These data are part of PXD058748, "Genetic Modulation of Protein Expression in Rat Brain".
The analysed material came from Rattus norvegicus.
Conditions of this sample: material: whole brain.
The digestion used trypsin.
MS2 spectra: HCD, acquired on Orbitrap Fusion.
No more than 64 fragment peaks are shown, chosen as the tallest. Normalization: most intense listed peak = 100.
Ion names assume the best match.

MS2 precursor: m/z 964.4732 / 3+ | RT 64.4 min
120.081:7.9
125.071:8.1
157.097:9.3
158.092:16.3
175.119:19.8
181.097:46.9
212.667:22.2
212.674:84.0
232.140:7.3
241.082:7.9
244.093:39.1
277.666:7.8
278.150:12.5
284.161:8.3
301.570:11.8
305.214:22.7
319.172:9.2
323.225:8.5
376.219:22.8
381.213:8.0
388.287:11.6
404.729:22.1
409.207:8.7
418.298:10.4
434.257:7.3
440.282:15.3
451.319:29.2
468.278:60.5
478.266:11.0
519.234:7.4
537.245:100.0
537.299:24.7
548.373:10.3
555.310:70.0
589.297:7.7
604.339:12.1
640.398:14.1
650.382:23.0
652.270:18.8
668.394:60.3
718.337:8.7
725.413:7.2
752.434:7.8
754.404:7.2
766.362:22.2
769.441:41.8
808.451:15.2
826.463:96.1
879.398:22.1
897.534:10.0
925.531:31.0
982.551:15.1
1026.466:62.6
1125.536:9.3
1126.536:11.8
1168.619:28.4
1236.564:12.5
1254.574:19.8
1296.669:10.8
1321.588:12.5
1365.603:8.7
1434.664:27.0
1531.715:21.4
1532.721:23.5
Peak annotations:
175.119 → y1
232.140 → y2
319.172 → y3
537.245 → y5
652.270 → y6
879.398 → y8
1026.466 → y9
1125.536 → y10
1254.574 → y11
468.278 → b1
555.310 → b2
668.394 → b3
769.441 → b4
826.463 → b5
925.531 → b6
982.551 → b7
1168.619 → b9
1296.669 → b10
158.092 → y1-NH3
519.234 → y5-H2O
1236.564 → y11-H2O
1434.664 → y13-CH4SO
1531.715 → y14-CH4SO
537.299 → b2-H2O
650.382 → b3-H2O
808.451 → b5-H2O
440.282 → a1
640.398 → a3
897.534 → a6
157.097 → internal GV
244.093 → internal DQ
120.081 → immonium F
305.214 → intact tag
1126.536 → y10 isotope
1532.721 → y14-CH4SO isotope
Top hit: (tmtpro)-YSITGVGADQPPM(ox)EVFNIDSMSGR
Match confidence: probable
Modified residues: a TMTpro tag on the N-terminus and oxidation on M13; Precursor error: +6.1 ppm; Explained intensity: 68%; Backbone bonds with an ion: 18 of 23; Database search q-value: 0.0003; From protein: Cadherin-4 (Cdh4, Q63149); Measured neutral mass: 2890.398 Da; Order not shown by the fragments: A8-D9, P11-M13, N17-I18, S20-M21